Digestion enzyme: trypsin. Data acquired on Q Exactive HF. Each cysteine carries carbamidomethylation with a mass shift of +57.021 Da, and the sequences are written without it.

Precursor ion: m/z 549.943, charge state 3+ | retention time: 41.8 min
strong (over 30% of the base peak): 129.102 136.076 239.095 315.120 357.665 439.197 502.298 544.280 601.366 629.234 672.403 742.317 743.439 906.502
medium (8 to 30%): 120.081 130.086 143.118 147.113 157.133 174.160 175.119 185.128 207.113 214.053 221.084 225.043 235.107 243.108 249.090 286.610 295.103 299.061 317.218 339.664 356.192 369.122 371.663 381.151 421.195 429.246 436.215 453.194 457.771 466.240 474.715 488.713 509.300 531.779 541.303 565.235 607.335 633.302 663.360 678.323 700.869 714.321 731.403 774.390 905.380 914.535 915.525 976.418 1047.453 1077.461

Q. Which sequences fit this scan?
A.
* TM[+15.9949]ADHGIYAAVGQGIK (0.99)

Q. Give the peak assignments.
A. 136.076 [immonium Y] | 672.403 [y(7)] | 502.298 [y(5)] | 743.439 [y(8)] | 601.366 [y(6)] | 129.102 [y(1)-H2O] | 742.317 [b(7)] | 906.502 [y(9)] | 629.234 [b(6)] | 315.120 [b(6)++] | 905.380 [b(8)] | 976.418 [b(9)] | 1047.453 [b(10)] | 317.218 [y(3)] | 147.113 [y(1)] | 207.113 [internal YA-CO] | 371.663 [b(7)++] | 286.610 [b(5)++] | 678.323 [b(7)-CH4SO] | 235.107 [internal YA] | 714.321 [a(7)] | 453.194 [b(8)++] | 488.713 [b(9)++] | 243.108 [internal GQG] | 130.086 [y(1)-NH3] | 565.235 [b(6)-CH4SO] | 356.192 [internal AVGQ] | 249.090 [b(2)] | 607.335 [y(12)++] | 381.151 [internal ADHG]

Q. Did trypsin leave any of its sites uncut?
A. No site was missed.

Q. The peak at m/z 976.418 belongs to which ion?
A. For m/z 976.418, the assignment is b(9): the first 9 residues (TMADHGIYA), charge 1+.